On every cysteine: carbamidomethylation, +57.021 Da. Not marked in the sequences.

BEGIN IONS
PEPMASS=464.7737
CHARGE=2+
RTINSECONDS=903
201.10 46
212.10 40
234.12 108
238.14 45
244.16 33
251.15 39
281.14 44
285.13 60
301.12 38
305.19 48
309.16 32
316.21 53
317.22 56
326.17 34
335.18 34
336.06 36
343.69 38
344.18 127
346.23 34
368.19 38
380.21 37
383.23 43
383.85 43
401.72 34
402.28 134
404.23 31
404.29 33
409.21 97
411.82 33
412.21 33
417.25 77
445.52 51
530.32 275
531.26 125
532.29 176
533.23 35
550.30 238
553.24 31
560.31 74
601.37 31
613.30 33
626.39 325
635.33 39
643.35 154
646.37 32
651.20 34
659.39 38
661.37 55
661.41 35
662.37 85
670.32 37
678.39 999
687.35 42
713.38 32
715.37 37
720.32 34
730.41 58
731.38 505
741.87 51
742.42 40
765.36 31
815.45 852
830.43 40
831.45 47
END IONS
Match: LHFEVRK
Estimated confidence: 70%
Fragment ions: 678.39 y5, 815.45 y6, 532.29 int(FEVR), 402.28 y3, 661.37 y5-NH3, 251.15 b2, 380.21 b3-H2O

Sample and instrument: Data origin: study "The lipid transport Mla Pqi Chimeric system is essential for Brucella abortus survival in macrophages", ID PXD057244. Species sampled: Brucella abortus. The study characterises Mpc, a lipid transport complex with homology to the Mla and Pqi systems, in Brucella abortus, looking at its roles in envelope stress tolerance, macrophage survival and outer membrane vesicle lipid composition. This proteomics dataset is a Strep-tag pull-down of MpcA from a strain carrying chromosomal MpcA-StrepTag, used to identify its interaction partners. Conditions of this sample: material: cell lysate; extract: Strep-tag affinity pull-down of MpcA (MagStrep XT beads). The protease used was trypsin. Acquisition instrument: timsTOF Pro.